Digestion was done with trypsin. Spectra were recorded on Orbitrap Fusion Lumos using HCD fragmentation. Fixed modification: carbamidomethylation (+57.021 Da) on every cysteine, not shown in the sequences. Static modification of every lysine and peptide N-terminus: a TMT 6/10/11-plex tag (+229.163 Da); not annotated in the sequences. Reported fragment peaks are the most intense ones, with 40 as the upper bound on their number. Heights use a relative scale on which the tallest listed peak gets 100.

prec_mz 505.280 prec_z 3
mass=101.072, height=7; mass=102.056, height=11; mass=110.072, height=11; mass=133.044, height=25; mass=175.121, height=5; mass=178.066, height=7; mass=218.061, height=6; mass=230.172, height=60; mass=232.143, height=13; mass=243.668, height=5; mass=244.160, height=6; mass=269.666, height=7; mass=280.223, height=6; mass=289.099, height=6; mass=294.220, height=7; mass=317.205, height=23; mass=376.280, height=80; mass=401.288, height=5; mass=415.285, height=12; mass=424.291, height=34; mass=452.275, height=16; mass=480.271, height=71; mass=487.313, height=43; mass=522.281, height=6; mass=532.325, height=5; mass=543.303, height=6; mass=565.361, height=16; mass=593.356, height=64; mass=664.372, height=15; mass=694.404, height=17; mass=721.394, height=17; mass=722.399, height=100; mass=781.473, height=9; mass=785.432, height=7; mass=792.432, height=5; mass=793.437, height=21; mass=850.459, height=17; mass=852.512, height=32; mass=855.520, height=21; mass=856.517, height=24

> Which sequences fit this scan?
1. SYLEAGCQK | firm, 99%

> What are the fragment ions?
Q immonium at 101.07; E immonium at 102.06; C(cam) immonium at 133.04; internal-GC at 218.06; cleaved tag at 230.17; y2-NH3^2 at 244.16; internal-CQ at 289.10; b1 at 317.21; y1 at 376.28; a2 at 452.28; b2 at 480.27; y2-NH3 at 487.31; a3 at 565.36; b3 at 593.36; y3 at 664.37; a4 at 694.40; y4 at 721.39; b4 at 722.40; y5 at 792.43; b5 at 793.44; b6 at 850.46